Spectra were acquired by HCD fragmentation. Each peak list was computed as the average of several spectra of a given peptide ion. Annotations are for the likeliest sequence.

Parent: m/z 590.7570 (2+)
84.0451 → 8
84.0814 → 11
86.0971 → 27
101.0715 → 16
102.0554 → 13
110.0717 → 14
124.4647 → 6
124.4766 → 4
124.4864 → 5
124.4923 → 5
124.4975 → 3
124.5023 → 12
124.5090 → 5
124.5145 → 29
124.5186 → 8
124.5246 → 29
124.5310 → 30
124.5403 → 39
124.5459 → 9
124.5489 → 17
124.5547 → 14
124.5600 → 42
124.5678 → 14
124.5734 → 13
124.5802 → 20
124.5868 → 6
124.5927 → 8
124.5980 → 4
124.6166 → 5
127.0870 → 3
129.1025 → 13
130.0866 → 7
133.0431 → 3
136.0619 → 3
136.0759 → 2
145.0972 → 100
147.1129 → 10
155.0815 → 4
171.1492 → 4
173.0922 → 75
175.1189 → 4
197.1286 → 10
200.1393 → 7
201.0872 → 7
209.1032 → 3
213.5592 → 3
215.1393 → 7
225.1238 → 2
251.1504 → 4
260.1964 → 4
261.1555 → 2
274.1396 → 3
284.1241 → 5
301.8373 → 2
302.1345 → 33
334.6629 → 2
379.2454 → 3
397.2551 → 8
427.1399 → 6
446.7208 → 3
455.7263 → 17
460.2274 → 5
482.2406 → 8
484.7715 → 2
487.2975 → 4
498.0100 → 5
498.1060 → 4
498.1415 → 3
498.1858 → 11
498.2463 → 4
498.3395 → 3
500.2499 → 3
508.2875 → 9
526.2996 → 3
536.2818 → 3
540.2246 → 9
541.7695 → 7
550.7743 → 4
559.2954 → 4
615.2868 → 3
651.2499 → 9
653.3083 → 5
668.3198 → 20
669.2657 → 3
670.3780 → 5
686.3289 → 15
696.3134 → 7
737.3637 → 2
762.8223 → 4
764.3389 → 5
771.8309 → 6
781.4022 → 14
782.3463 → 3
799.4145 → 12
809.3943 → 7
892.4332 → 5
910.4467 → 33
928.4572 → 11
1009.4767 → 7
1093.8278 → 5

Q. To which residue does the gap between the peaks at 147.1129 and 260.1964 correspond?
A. A residue mass of 113.0841, that of leucine or isoleucine (L/I), matches the observed gap of 113.0835.

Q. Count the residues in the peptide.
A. 9 residues long.

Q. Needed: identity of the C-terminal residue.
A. Lysine (K)

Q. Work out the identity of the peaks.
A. 147.11 (y1) | 260.20 (y2) | 173.09 (b2) | 302.13 (b3) | 129.10 (y1-18) | 130.09 (y1-17) | 155.08 (b2-18) | 284.12 (b3-18) | 145.10 (a2) | 274.14 (a3) | 541.77 (precursor-98^2+) | 84.05 (Imm-E-18) | 84.08 (Imm-K-17) | 86.10 (Imm-L/I) | 102.06 (Imm-E) | 110.07 (Imm-H) | 133.04 (Imm-C(cam))

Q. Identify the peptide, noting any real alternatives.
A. TAEIC(cam)EH(ph)LK
P(correct): 0.99

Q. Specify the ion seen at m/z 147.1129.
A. The ion observed at m/z 147.1129 is y1. It represents the last residue (K), charge 1+.